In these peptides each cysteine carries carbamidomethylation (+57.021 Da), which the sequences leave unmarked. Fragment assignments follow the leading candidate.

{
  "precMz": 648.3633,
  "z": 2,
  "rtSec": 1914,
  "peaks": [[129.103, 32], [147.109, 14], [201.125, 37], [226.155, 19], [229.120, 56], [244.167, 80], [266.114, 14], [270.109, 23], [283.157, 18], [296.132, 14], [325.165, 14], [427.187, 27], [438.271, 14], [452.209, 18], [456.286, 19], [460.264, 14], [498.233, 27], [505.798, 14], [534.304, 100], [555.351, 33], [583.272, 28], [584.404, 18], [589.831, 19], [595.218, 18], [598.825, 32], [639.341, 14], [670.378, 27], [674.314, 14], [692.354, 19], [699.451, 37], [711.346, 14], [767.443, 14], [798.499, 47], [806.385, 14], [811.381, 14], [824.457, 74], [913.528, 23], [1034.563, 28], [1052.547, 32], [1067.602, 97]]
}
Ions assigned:
147.11  y1 +K
244.17  y2 +P
584.40  y5 +VKI
699.45  y6 +D
798.50  y7 +V
913.53  y8 +D
505.80  y9^2 +P
1067.60  y10 +G
534.30  y10^2
598.83  y11^2 +E
229.12  b2 +VE
811.38  b8
1052.55  b10 +KI
226.16  y2-H2O
589.83  y11-H2O^2
1034.56  b10-H2O
201.13  a2
270.11  internal GPD
Top candidate: VEGPDVDVKIPK (near certain, 99%)
Modified residues: none
Formula: C58H98N14O19
Error: -0.9 ppm
Backbone bonds with an ion: 10 of 11
Neutral mass: 1294.712 Da
Residues whose order the peaks leave open: K9-I10

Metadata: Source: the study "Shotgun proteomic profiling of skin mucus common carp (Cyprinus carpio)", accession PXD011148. Biological source: Cyprinus carpio. The sample: material: skin mucus; treatment: Ichthyophthirius multifiliis exposure by cohabitation; time: 9 days post-exposure; group: exposed 9 days. Protein cleavage by trypsin. Measurements were performed with TripleTOF 5600 as the instrument.